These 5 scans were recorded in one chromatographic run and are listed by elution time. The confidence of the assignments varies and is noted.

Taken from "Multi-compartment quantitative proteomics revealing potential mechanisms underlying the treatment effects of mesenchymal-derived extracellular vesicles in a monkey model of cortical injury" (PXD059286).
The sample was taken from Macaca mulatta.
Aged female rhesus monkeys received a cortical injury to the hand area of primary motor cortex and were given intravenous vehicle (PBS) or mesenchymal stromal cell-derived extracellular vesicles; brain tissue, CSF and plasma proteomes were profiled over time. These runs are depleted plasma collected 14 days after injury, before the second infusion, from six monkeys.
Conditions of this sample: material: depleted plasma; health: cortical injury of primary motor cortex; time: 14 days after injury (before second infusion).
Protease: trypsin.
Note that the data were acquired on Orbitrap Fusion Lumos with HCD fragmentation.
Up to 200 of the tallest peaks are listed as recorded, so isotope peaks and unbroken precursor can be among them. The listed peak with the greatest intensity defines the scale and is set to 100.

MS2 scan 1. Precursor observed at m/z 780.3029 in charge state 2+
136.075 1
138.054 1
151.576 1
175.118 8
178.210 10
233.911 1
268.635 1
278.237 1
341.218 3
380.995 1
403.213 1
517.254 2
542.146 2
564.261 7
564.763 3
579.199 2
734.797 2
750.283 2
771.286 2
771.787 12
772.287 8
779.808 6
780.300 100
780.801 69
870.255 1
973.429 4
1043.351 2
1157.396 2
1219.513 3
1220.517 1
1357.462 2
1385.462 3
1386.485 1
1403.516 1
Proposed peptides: {"C(pyrocam)C(cam)EHGMRENPMR": 0.40}
Peaks accounted for:
ion	m/z
prec^2	780.30
prec^2 iso1	780.80
prec-NH3^2	771.79
prec-NH3^2 iso1	772.29
y1	175.12
y9^2	564.26
y8-NH3	973.43
y9^2 iso1	564.76
b11	1385.46
b9	1157.40
prec-H2O^2	771.29
y4	517.25
b9^2	579.20
b8	1043.35
y3	403.21

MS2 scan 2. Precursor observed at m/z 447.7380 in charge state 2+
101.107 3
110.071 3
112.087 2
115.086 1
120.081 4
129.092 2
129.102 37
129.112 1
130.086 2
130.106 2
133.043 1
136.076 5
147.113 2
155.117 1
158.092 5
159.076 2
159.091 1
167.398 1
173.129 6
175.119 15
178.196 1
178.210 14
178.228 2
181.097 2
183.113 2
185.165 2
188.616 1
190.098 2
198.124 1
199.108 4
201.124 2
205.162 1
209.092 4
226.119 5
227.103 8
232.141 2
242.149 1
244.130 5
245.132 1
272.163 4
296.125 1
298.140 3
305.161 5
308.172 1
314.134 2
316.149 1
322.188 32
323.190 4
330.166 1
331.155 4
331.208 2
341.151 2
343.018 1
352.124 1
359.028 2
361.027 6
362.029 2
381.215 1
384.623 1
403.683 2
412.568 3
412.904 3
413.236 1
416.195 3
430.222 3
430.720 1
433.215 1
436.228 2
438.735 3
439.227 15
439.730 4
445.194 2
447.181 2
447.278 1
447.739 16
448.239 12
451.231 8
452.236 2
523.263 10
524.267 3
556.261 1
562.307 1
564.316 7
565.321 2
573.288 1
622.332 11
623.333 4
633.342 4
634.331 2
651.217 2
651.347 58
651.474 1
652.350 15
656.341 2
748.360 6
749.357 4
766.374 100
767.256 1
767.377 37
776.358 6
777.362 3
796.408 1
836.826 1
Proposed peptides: {"KDSLEFR": 0.99}
Peaks accounted for:
ion	m/z
y6	766.37
y5	651.35
y6 iso1	767.38
y2	322.19
prec^2	447.74
y5 iso1	652.35
prec-NH3^2	439.23
y1	175.12
prec^2 iso1	448.24
y3	451.23
b2-NH3	227.10
y4	564.32
internal SL-CO	173.13
y6-H2O	748.36
b2	244.13
y2-NH3	305.16
y1-NH3	158.09
b2-H2O	226.12
F immonium	120.08
prec-NH3^2 iso1	439.73
y5-H2O	633.34
y2 iso1	323.19
y6-H2O iso1	749.36
a1	101.11
prec-H2O^2	438.74
internal DSL-H2O	298.14
R-NH3 immonium	112.09
internal SL	201.12
internal SL-H2O	183.11
y4 iso1	565.32
internal DSLE	445.19
y3 iso1	452.24
b3-NH3	314.13
internal SLE	330.17
b5	573.29
y3-H2O	433.22
b5-NH3	556.26
internal DSL	316.15
R immonium	129.11
b2 iso1	245.13

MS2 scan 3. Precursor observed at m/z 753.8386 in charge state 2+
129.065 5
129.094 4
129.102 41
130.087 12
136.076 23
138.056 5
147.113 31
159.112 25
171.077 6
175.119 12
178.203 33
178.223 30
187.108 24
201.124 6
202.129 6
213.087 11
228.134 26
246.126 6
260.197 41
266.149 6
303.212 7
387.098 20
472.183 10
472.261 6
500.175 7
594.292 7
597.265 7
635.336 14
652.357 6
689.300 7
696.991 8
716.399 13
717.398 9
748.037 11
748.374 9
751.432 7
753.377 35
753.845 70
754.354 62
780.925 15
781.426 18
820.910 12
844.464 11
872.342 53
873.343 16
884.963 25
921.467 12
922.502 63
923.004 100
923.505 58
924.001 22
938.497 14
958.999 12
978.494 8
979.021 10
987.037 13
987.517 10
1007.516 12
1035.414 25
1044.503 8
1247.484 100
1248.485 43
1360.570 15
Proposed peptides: {"C(pyrocam)SLRPC(cam)DYPDIK": 0.35}
Peaks accounted for:
ion	m/z
b10	1247.48
prec^2	753.85
b7	872.34
b10 iso1	1248.49
y2	260.20
y1-H2O	129.10
y1	147.11
b8	1035.41
Y immonium	136.08
b7 iso1	873.34
b11	1360.57
y5	635.34
y1-NH3	130.09

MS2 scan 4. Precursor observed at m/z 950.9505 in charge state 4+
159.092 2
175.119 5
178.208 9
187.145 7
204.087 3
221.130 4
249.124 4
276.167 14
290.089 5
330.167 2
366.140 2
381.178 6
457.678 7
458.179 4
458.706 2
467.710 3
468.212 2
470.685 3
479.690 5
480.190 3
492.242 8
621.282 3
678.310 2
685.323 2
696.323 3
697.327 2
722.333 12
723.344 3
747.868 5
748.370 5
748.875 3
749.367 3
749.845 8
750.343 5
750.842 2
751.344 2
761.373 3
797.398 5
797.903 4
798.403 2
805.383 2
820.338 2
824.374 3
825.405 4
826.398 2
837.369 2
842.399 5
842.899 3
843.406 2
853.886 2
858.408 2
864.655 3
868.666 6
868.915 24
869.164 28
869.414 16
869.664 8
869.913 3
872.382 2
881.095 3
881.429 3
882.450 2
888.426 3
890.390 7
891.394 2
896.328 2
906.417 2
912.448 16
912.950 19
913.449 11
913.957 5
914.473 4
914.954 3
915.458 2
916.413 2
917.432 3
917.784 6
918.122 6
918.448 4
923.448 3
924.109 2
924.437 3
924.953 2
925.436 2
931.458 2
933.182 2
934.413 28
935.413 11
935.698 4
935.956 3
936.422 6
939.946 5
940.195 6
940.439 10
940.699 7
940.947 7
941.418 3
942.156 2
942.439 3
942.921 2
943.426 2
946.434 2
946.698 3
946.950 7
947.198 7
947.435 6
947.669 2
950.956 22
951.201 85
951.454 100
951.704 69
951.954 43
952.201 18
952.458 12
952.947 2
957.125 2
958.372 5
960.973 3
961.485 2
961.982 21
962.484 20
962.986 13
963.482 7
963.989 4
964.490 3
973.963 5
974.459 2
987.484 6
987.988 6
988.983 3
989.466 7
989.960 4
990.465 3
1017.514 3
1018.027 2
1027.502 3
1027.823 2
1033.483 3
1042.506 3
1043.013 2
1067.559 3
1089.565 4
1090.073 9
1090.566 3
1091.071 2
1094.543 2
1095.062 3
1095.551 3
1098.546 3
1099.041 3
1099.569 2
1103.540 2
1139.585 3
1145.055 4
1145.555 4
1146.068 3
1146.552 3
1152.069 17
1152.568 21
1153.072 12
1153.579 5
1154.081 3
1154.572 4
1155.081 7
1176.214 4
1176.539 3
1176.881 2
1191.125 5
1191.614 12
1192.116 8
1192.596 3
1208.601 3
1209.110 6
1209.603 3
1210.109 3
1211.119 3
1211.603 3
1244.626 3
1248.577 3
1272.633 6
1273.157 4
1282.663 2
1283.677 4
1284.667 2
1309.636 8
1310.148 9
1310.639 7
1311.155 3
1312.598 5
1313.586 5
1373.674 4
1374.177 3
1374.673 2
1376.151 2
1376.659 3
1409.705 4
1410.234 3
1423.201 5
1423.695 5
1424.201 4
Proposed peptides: {"TLDPERLGQEGVQREDVPPADLSDQVPDTESETR with a sodium ion in place of a proton (+21.982 Da) (unlocalised)": 0.40}
Peaks accounted for:
ion	m/z
prec^4 iso2	951.45
prec^4 iso1	951.20
prec^4 iso3	951.70
y8	934.41
y31^4 iso2	869.16
y31^4 iso1	868.92
prec^4	950.96
b17^2	961.98
b21^2 iso1	1152.57
b17^2 iso1	962.48
b16^2 iso1	912.95
b21^2	1152.07
b16^2	912.45
y31^4 iso3	869.41
y2	276.17
b17^2 iso2	962.99
y6	722.33
b21^2 iso2	1153.07
b16^2 iso2	913.45
y8 iso1	935.41
y4	492.24
y13^2	749.85
b17^2 iso3	963.48
y18^2	989.47
prec-NH3^4 iso1	946.95
a2	187.15
prec-NH3^4 iso2	947.20
y31^4	868.67
internal PPAD	381.18
y8 iso2	936.42
b22^2 iso1	1209.11
y13^2 iso1	750.34
b21^2 iso3	1153.58
b16^2 iso3	913.96
y1	175.12
y18^2 iso1	989.96
b22^2 iso2	1209.60
b25-NH3^2 iso1	1376.66
prec-NH3^4	946.70
b22^2	1208.60
y9	1033.48
b10	1139.59
b25^3	923.45
b22^2 iso3	1210.11
y18^2 iso2	990.47
y8^2	467.71
y5	621.28
y8-H2O	916.41
b3	330.17
b25-NH3^2	1376.15
y7	837.37
y13^2 iso2	750.84
y13^2 iso3	751.34
b20^2	1094.54
y8^2 iso1	468.21
y7-NH3	820.34
y8-H2O^2	458.71

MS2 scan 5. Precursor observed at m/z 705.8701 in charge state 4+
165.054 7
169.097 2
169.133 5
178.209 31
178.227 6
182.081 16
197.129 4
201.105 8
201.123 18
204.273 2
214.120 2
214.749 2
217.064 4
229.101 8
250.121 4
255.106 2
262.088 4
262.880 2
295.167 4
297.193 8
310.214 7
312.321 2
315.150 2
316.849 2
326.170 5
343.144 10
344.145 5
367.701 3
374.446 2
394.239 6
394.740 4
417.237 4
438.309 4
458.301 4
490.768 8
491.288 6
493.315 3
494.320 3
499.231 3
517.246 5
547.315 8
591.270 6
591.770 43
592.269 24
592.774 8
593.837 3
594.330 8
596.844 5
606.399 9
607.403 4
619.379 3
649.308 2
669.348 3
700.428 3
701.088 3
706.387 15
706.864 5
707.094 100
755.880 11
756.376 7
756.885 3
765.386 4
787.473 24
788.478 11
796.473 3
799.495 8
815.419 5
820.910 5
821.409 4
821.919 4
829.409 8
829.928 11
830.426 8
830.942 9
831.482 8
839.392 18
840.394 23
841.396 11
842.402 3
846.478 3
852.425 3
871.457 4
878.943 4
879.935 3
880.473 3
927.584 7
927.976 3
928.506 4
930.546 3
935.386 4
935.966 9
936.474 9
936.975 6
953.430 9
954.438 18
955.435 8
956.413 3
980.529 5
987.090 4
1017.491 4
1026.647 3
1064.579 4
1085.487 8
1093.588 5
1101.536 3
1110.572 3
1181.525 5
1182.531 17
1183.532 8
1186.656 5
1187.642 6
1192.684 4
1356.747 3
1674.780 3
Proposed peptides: {"EVKC(cam)PFPLRPDNGFVNYPAKPVLY": 0.90}
Peaks accounted for:
ion	m/z
y7	787.47
b7-H2O	840.39
a2	201.12
y1	182.08
b7-H2O iso1	841.40
b13^2	755.88
y7 iso1	788.48
internal PAKPVL	606.40
b16^2 iso1	936.47
b16^2	935.97
internal PAK	297.19
b14^2	829.41
internal PVL	310.21
b13^2 iso1	756.38
b16^2 iso2	936.98
y3	394.24
y4	491.29
b4	517.25
b14-NH3^2	820.91
internal PAKPVL iso1	607.40
b17^2	1017.49
b15^2	878.94
b14-NH3^2 iso1	821.41
b4-H2O^2	250.12
internal KPVL	438.31
y9	1064.58
y2	295.17
b19^2	1101.54
b9-NH3	1110.57
internal PAKPV	493.32
b7-H2O iso2	842.40
b4-H2O	499.23
b23^3	880.47
y5	619.38